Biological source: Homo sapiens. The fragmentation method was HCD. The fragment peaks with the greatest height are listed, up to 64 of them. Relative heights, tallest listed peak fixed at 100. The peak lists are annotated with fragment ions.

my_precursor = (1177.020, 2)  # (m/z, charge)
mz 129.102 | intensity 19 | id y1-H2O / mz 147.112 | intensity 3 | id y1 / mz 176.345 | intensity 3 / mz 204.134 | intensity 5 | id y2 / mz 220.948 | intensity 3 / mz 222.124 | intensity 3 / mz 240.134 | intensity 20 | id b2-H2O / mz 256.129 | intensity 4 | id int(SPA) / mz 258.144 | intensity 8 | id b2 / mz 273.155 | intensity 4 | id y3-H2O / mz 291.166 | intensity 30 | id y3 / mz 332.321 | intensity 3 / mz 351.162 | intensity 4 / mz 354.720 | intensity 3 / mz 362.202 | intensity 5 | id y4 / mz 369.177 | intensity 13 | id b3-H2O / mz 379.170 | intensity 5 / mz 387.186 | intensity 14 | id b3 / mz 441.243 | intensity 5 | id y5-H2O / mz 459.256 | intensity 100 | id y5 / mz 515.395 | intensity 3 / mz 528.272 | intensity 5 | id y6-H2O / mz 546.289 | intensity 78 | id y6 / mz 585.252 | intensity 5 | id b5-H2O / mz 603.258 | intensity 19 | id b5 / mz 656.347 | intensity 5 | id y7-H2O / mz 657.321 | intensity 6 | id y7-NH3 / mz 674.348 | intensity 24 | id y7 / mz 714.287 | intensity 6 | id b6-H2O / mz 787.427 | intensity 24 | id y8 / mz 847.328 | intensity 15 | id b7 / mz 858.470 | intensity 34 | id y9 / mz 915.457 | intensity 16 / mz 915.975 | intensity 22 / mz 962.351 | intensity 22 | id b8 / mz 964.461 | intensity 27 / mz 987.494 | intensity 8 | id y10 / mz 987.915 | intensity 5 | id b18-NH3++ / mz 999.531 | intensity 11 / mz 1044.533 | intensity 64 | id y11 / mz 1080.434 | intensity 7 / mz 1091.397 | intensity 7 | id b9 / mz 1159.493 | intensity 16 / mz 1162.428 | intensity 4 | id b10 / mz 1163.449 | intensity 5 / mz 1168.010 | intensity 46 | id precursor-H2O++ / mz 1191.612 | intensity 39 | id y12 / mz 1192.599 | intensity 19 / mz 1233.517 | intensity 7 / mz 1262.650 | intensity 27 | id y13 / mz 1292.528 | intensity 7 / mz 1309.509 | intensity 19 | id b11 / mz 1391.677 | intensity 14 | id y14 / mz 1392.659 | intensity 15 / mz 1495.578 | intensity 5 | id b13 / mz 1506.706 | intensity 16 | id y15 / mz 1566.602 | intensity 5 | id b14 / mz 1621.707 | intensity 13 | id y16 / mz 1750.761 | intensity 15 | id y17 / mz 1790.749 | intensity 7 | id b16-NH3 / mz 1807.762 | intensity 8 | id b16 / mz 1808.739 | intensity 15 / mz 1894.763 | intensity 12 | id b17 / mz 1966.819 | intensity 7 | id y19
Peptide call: EKETDEDDEAFGEALQSPASGK
Confidence in the match: 0.99
Alternative assignments: none
Calculated monoisotopic mass: 2352.0241 Da | Backbone bonds with an ion: 19 of 21 | Observed mass: 2352.025 Da